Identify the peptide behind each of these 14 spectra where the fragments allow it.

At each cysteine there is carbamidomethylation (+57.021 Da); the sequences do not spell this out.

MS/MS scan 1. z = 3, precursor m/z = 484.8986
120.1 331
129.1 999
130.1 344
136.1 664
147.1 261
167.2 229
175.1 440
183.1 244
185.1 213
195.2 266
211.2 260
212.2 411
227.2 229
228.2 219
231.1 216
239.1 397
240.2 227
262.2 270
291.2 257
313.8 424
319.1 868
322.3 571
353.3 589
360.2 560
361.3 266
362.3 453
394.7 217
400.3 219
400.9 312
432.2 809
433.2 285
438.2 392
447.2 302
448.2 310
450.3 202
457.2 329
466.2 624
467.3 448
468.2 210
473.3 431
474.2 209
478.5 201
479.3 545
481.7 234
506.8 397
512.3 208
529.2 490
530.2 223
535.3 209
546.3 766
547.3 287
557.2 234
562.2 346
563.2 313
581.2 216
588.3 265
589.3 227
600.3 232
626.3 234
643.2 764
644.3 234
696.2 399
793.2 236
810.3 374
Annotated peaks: 120.1 -> b2(2+), 175.1 -> y1, 211.2 -> a2, 239.1 -> b2, 262.2 -> y2, 291.2 -> b5(2+), 319.1 -> y3, 322.3 -> y6(2+), 432.2 -> y4, 433.2 -> y4 13C, 448.2 -> b4-18, 466.2 -> b4, 546.3 -> y5, 547.3 -> y5 13C, 581.2 -> b5, 626.3 -> y6-17, 643.2 -> y6, 644.3 -> y6 13C, 696.2 -> b6, 810.3 -> b7
Proposed peptide: HTNIN(deam)DNPNLGSR
Estimated probability: 0.85
Not ruled out: HTN(deam)INDNPNLGSR 0.05
These differ only in where the modification sits.

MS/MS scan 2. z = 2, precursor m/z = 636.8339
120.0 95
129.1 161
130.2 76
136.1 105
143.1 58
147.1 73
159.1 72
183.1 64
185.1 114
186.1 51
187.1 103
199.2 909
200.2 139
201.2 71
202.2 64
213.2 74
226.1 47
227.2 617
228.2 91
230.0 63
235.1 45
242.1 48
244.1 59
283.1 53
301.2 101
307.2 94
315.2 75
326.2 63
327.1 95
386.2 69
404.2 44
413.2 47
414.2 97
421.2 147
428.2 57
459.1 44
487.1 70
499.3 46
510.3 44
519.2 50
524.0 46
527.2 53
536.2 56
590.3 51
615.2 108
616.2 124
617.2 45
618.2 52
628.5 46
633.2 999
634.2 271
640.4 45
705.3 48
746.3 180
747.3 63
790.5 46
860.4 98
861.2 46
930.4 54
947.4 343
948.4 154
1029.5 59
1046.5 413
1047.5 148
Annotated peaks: 129.1 -> y1-18, 147.1 -> y1, 199.2 -> a2, 227.2 -> b2, 307.2 -> y2, 326.2 -> b3, 404.2 -> y3-17, 413.2 -> b4, 421.2 -> y3, 499.3 -> a5, 510.3 -> b5-17, 519.2 -> y4-17, 527.2 -> b5, 536.2 -> y4, 615.2 -> y5-18, 616.2 -> y5-17, 617.2 -> y5-17 13C, 633.2 -> y5, 634.2 -> y5 13C, 640.4 -> b6, 746.3 -> y6, 747.3 -> y6 13C, 860.4 -> y7, 861.2 -> y7 13C, 930.4 -> y8-17, 947.4 -> y8, 948.4 -> y8 13C, 1029.5 -> y9-17, 1046.5 -> y9, 1047.5 -> y9 13C
Proposed peptide: IIVSNLPDNCK
Estimated probability: 0.99

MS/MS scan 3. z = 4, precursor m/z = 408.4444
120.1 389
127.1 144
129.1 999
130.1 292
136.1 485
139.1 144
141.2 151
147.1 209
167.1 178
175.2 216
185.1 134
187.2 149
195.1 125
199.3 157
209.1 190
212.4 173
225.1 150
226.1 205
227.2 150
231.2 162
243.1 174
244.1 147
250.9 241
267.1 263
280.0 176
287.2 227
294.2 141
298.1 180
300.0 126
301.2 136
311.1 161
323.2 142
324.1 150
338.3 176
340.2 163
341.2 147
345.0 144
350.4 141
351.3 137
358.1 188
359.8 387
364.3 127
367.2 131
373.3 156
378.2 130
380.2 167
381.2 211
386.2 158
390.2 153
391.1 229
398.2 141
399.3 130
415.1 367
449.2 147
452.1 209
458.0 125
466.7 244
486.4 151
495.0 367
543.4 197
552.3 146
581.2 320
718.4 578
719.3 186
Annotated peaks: 136.1 -> immonium Y, 175.2 -> y1, 225.1 -> b2-18, 243.1 -> b2, 338.3 -> y2, 340.2 -> b3-18, 358.1 -> b3, 359.8 -> y5(2+), 415.1 -> b4, 452.1 -> y3, 495.0 -> y8(2+), 552.3 -> y9(2+), 581.2 -> y4, 718.4 -> y5, 719.3 -> y5 13C
Proposed peptide: NKN(deam)GIN(deam)GNVHENYR
Estimated probability: 0.40
Not ruled out: NKN(deam)GINGN(deam)VHENYR 0.25; N(deam)KNGIN(deam)GNVHENYR 0.20; N(deam)KNGINGN(deam)VHENYR 0.10
These differ only in where the modification sits.

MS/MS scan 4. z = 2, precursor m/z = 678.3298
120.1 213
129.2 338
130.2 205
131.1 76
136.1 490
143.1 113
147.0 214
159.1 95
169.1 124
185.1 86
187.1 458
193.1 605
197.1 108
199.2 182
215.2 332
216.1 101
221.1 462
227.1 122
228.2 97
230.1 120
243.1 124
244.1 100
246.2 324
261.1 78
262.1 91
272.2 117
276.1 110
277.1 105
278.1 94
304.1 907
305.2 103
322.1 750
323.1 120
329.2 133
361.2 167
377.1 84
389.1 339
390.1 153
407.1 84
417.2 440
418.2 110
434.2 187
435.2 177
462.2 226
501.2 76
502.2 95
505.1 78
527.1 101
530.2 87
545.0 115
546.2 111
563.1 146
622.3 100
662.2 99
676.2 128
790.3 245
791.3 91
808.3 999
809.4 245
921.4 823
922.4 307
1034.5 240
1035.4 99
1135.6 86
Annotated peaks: 129.2 -> y1-18, 136.1 -> immonium Y, 147.0 -> y1, 193.1 -> a2, 221.1 -> b2, 246.2 -> y2, 304.1 -> b3-18, 322.1 -> b3, 361.2 -> y3, 407.1 -> a4, 417.2 -> b4-18, 418.2 -> b4-18 13C, 435.2 -> b4, 462.2 -> y4, 530.2 -> b5-18, 622.3 -> y5, 662.2 -> y6-17, 790.3 -> y7-18, 808.3 -> y7, 809.4 -> y7 13C, 921.4 -> y8, 922.4 -> y8 13C, 1034.5 -> y9, 1035.4 -> y9 13C, 1135.6 -> y10
Proposed peptide: GYTLIEGCTDVK
Estimated probability: 0.99

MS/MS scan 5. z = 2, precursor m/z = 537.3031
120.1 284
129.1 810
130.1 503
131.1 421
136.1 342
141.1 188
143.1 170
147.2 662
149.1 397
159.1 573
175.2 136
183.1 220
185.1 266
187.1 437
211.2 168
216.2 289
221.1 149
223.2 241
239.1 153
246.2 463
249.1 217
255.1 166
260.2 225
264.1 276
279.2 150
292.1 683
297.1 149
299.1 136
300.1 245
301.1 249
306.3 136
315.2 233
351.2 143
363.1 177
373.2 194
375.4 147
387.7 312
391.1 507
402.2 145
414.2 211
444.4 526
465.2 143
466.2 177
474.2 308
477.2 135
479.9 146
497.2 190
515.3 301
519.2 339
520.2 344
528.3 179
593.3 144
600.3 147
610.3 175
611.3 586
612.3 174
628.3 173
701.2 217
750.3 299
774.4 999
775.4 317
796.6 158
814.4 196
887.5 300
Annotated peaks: 129.1 -> y1-18, 136.1 -> immonium Y, 147.2 -> y1, 159.1 -> a2, 187.1 -> b2, 260.2 -> y2, 300.1 -> b3, 306.3 -> y5(2+), 373.2 -> y3, 387.7 -> y6(2+), 444.4 -> y7(2+), 474.2 -> y4, 479.9 -> y8(2+), 528.3 -> precursor-18(2+), 600.3 -> b5, 611.3 -> y5, 612.3 -> y5 13C, 701.2 -> b6, 774.4 -> y6, 775.4 -> y6 13C, 814.4 -> b7, 887.5 -> y7
Proposed peptide: N(deam)AIYHTILK
Estimated probability: 0.99

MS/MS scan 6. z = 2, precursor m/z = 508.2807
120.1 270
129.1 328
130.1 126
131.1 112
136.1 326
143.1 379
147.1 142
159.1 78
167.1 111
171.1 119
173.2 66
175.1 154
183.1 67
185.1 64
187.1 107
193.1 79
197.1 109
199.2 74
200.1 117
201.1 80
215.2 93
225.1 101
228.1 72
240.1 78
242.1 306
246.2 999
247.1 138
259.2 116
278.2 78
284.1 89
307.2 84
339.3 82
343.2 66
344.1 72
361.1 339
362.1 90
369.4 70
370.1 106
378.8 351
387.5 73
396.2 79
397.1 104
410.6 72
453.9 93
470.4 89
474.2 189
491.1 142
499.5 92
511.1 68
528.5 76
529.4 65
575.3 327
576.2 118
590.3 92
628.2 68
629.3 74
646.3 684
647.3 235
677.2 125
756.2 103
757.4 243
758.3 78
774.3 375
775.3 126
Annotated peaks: 129.1 -> b2, 175.1 -> y1, 228.1 -> y2-18, 242.1 -> b3, 246.2 -> y2, 343.2 -> y3-18, 344.1 -> y3-17, 361.1 -> y3, 362.1 -> y3 13C, 370.1 -> b4, 474.2 -> y4, 499.5 -> precursor-18(2+), 575.3 -> y5, 576.2 -> y5 13C, 629.3 -> y6-17, 646.3 -> y6, 647.3 -> y6 13C, 757.4 -> y7-17, 758.3 -> y7-17 13C, 774.3 -> y7, 775.3 -> y7 13C
Proposed peptide: AGIQATLN(deam)AR
Estimated probability: 0.99

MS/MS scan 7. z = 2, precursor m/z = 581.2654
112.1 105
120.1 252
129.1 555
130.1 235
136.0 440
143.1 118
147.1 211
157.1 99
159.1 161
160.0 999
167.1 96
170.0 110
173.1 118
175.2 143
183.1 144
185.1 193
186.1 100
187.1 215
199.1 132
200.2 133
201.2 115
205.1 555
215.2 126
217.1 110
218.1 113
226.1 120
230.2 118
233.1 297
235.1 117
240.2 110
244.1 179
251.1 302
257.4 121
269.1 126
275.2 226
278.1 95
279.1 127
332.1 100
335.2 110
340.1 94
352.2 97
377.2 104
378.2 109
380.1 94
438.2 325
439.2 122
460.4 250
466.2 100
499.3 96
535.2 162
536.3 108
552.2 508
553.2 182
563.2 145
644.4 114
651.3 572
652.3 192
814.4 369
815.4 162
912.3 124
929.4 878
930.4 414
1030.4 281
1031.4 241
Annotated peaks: 129.1 -> y1-18, 136.0 -> immonium Y, 147.1 -> y1, 200.2 -> y2-18, 205.1 -> a2, 215.2 -> b2-18, 218.1 -> y2, 233.1 -> b2, 275.2 -> y3, 438.2 -> y4, 439.2 -> y4 13C, 552.2 -> y5, 553.2 -> y5 13C, 651.3 -> y6, 652.3 -> y6 13C, 814.4 -> y7, 815.4 -> y7 13C, 929.4 -> y8, 930.4 -> y8 13C, 1030.4 -> y9
Proposed peptide: MTN(deam)YVNYGAK
Estimated probability: 0.80
Not ruled out: MTNYVN(deam)YGAK 0.20
These differ only in where the modification sits.

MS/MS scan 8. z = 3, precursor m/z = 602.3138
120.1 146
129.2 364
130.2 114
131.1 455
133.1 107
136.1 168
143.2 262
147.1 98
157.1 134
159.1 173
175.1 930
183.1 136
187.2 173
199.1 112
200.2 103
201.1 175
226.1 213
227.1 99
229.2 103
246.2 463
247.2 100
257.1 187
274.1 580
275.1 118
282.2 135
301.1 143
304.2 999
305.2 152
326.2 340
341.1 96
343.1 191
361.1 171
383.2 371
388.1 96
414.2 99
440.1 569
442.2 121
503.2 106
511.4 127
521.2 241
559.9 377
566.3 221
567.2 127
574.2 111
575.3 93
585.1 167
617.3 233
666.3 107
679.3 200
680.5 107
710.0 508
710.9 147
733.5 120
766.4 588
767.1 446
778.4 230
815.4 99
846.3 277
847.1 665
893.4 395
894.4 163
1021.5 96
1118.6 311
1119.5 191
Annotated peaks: 120.1 -> immonium F, 157.1 -> y1-18, 175.1 -> y1, 246.2 -> a2, 274.1 -> b2, 304.2 -> y2, 511.4 -> y8(2+) or y13(3+), 559.9 -> y9(2+), 566.3 -> y4, 617.3 -> y10(2+), 666.3 -> y11(2+), 679.3 -> y5, 680.5 -> y5 13C, 710.0 -> y12(2+), 766.4 -> y13(2+), 778.4 -> y6, 846.3 -> y14(2+), 893.4 -> y7, 894.4 -> y7 13C, 1021.5 -> y8, 1118.6 -> y9, 1119.5 -> y9 13C
Proposed peptide: ICLSVNPKDVIFDER
Estimated probability: 0.99

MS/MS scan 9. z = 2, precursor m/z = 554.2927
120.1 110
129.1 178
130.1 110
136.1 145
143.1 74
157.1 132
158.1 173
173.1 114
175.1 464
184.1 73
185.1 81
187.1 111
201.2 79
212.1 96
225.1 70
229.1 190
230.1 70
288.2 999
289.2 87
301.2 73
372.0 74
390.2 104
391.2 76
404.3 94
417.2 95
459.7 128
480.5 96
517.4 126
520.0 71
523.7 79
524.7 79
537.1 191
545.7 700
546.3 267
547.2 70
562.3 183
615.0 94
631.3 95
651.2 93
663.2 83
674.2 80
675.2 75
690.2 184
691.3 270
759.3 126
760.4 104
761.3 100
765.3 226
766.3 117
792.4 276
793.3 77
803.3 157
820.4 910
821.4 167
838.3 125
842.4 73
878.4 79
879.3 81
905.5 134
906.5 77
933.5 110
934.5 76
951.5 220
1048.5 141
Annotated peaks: 129.1 -> a1, 136.1 -> immonium Y, 157.1 -> y1-18, 158.1 -> y1-17, 175.1 -> y1, 288.2 -> y2, 417.2 -> y3, 545.7 -> precursor-18(2+), 546.3 -> y4, 547.2 -> y4 13C, 562.3 -> b4, 691.3 -> b5, 792.4 -> a6, 803.3 -> b6-17, 820.4 -> b6, 838.3 -> y6, 905.5 -> a7, 933.5 -> b7, 951.5 -> y7
Proposed peptide: RLYQ(deam)EEIR
Estimated probability: 0.99

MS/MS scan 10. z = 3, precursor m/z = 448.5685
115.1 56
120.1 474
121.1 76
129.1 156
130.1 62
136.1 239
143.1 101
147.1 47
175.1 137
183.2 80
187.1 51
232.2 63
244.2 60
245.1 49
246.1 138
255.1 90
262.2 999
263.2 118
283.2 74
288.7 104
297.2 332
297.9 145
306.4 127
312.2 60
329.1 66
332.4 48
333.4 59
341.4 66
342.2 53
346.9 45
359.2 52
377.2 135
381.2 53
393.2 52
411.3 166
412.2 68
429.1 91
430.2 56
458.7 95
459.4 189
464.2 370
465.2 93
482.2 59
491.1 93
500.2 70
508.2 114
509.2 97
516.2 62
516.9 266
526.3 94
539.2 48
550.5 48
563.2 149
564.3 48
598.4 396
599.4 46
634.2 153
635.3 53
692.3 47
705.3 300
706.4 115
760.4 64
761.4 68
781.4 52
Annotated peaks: 175.1 -> y1, 187.1 -> b2, 244.2 -> y2-18, 262.2 -> y2, 297.2 -> b3-18, 359.2 -> y3-18, 377.2 -> y3, 411.3 -> b4-18, 429.1 -> b4, 458.7 -> y9(2+), 464.2 -> y4, 465.2 -> y4 13C, 508.2 -> b5-18, 526.3 -> b5, 563.2 -> y5, 564.3 -> y5 13C, 634.2 -> y6, 635.3 -> y6 13C, 692.3 -> b7-18, 705.3 -> y7, 706.4 -> y7 13C, 781.4 -> b8
Proposed peptide: EGKNPIAAVSN(deam)SR
Estimated probability: 0.99

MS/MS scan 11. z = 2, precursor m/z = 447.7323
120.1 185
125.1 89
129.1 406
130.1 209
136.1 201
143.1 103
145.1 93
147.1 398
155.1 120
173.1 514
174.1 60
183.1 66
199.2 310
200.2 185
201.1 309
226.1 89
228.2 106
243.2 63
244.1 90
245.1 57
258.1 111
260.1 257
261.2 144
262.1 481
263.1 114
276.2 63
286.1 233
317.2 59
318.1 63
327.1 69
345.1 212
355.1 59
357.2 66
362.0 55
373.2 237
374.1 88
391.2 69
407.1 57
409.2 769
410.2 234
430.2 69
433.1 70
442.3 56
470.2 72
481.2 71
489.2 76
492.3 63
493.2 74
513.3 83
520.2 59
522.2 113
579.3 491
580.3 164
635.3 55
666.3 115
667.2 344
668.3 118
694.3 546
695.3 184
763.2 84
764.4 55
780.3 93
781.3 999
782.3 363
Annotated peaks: 120.1 -> immonium F, 129.1 -> y1-18, 147.1 -> y1, 173.1 -> a2, 183.1 -> b2-18, 201.1 -> b2, 244.1 -> y2-18, 262.1 -> y2, 409.2 -> y3, 410.2 -> y3 13C, 579.3 -> y5, 580.3 -> y5 13C, 694.3 -> y6, 695.3 -> y6 13C, 781.3 -> y7, 782.3 -> y7 13C
Proposed peptide: LSN(deam)IGFN(deam)K
Estimated probability: 0.70
Not ruled out: LSN(deam)GIFN(deam)K 0.30
These differ by one swap of neighbours.

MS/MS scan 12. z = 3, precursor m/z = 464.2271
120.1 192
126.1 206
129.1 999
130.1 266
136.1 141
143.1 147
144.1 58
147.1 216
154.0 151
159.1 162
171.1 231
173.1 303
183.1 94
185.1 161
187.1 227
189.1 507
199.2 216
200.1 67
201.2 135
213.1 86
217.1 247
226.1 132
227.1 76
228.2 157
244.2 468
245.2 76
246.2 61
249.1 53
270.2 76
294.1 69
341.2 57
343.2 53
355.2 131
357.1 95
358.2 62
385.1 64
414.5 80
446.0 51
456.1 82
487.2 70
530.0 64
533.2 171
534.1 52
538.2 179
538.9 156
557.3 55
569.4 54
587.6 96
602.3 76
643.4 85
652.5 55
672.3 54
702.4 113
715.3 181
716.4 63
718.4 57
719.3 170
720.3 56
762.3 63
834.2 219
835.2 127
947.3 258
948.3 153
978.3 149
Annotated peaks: 129.1 -> y1-18, 147.1 -> y1, 159.1 -> immonium W, 187.1 -> y3(2+), 189.1 -> a2, 199.2 -> b2-18, 217.1 -> b2, 226.1 -> y2-18, 244.2 -> y2, 270.2 -> b5-18(2+), 355.2 -> y3-18, 533.2 -> y4, 534.1 -> y4 13C, 538.2 -> y8(2+), 557.3 -> b5, 643.4 -> y10-18(2+), 652.5 -> y10(2+), 672.3 -> b6, 719.3 -> y5, 720.3 -> y5 13C, 834.2 -> y6, 835.2 -> y6 13C, 947.3 -> y7, 948.3 -> y7 13C
Proposed peptide: SEVKIDWCEPK
Estimated probability: 0.99

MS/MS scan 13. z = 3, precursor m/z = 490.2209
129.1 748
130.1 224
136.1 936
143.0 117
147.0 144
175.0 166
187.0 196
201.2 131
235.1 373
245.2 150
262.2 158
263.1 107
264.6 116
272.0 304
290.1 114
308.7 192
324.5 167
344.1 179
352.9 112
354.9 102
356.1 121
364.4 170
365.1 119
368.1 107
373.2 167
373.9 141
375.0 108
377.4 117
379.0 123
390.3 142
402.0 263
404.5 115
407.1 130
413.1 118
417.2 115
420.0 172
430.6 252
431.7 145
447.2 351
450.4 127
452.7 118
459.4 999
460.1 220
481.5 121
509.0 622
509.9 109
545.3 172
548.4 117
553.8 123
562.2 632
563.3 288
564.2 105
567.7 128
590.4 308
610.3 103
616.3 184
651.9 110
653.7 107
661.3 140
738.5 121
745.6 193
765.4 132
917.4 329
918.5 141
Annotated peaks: 136.1 -> immonium Y, 175.0 -> y1, 262.2 -> a2, 290.1 -> b2, 373.2 -> y6(2+), 417.2 -> y3, 447.2 -> y11(3+), 459.4 -> y8(2+), 509.0 -> y9(2+), 545.3 -> y4, 590.4 -> y10(2+), 616.3 -> y5, 745.6 -> y6, 917.4 -> y8, 918.5 -> y8 13C
Proposed peptide: ECYVGDEAQNKR
Estimated probability: 0.99

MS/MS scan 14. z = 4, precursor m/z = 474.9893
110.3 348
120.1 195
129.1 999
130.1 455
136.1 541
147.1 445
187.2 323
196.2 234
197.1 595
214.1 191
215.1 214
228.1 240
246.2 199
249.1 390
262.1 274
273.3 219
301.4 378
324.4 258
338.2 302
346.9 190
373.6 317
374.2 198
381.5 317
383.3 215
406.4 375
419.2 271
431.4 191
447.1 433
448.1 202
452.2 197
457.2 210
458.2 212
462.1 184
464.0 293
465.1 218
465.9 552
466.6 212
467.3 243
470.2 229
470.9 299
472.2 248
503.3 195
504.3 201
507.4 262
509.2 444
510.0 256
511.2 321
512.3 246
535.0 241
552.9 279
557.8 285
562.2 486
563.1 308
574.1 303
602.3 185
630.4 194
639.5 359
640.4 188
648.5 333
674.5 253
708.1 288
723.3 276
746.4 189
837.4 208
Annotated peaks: 110.3 -> immonium H, 129.1 -> y1-18, 136.1 -> immonium Y, 147.1 -> y1, 214.1 -> a2, 228.1 -> y2-18, 246.2 -> y2, 374.2 -> y3, 406.4 -> y6(2+), 464.0 -> y7(2+), 507.4 -> y8(2+), 511.2 -> y4, 552.9 -> y13(3+), 557.8 -> y9(2+), 602.3 -> b5-18, 639.5 -> y10(2+), 648.5 -> y5, 708.1 -> y11(2+)
Proposed peptide: QILQHYTSN(deam)YHHQVK
Estimated probability: 0.99

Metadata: Organism of origin: Plasmodium berghei anka. Fragment masses are of low resolution, good to about 0.5 m/z.